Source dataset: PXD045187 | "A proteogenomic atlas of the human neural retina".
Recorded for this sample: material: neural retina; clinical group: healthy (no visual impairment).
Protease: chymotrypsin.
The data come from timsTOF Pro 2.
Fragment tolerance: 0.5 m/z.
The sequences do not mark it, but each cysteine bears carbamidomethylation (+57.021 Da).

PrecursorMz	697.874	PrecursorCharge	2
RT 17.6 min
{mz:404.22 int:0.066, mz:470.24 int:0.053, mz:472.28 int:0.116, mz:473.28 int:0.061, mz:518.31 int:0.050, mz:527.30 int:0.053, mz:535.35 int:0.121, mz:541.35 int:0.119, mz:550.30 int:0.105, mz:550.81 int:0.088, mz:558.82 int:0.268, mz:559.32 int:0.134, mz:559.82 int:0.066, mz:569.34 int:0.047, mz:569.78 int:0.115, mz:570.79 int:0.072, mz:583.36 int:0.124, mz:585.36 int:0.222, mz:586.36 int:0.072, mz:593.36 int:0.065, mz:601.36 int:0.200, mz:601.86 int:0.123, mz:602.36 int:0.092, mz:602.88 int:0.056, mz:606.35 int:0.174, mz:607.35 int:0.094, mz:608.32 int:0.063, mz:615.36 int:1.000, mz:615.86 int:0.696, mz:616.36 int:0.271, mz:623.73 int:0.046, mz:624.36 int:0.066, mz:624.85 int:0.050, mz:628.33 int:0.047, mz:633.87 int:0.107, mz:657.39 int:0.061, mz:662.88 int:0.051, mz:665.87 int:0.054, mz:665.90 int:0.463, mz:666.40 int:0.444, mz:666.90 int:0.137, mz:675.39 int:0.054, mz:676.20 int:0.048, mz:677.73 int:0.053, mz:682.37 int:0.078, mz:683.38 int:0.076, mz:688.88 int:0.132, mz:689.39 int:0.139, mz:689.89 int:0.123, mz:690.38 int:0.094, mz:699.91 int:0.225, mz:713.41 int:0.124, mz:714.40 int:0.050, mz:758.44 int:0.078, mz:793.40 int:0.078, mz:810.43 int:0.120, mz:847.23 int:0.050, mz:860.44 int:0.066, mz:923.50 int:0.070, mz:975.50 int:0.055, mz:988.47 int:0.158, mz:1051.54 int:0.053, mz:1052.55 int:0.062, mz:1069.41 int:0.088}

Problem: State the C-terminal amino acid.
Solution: That is phenylalanine (F).

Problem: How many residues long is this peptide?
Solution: 12 residues long.

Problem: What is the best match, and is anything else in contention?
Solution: AGKSQLQM[+15.9949]QKIF - 0.99

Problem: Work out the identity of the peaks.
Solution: 472.28: b5, 518.31: y4-NH3, 535.35: y4, 558.82: b10^2, 569.78: y9^2, 585.36: b6, 586.36: b6 M+1, 615.36: b11^2, 633.87: y10^2, 682.37: y5, 688.88: precursor-H2O^2, 713.41: b7, 714.40: b7 M+1, 793.40: y6-NH3, 810.43: y6, 860.44: b8, 923.50: y7, 988.47: b9, 1051.54: y8

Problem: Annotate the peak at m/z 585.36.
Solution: That's b6 at m/z 585.36, in other words the first 6 residues (AGKSQL), charge 1+.